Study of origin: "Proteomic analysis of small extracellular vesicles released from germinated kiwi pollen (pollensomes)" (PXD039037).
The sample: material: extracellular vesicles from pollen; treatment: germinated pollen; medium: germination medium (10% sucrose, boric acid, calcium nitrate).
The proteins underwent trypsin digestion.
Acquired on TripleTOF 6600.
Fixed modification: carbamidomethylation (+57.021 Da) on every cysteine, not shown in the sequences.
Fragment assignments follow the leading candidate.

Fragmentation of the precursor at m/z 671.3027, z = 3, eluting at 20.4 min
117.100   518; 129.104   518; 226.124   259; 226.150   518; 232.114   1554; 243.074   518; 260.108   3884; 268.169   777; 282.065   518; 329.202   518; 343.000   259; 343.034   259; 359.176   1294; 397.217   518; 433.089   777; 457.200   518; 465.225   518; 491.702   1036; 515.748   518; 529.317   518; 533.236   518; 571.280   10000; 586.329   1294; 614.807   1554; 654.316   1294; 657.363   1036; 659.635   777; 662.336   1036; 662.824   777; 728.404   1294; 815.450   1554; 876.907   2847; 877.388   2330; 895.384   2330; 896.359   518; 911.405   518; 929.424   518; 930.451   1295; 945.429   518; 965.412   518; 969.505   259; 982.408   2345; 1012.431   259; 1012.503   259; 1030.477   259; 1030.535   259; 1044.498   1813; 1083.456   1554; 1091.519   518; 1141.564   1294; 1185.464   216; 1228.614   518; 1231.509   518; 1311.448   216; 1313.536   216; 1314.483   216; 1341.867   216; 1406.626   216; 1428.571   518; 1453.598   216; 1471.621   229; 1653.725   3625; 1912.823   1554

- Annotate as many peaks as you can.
  260.108: b2+; 1653.725: y14+; 876.907: y15++; 982.408: y8+; 895.384: y7+; 232.114: a2+; 1083.456: y9+; 1912.823: y16+; 359.176: b3+; 491.702: y8++; 129.104: y1-H2O+; 465.225: b8++; 515.748: b9++; 533.236: y9-H2O++; 929.424: b8+; 1428.571: y12+; 1030.477: b9+; 1313.536: y11+

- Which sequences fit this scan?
  1. VCVPKDETTSENNDFEK, secure, 99%

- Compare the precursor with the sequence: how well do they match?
  +1.1 ppm, based on a calculated m/z of 671.3020.

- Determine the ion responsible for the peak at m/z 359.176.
  The signal at m/z 359.176 corresponds to b3+, namely the first 3 residues (VCV), charge 1+.

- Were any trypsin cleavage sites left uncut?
  Cleavage was missed after K5, for a total of 1.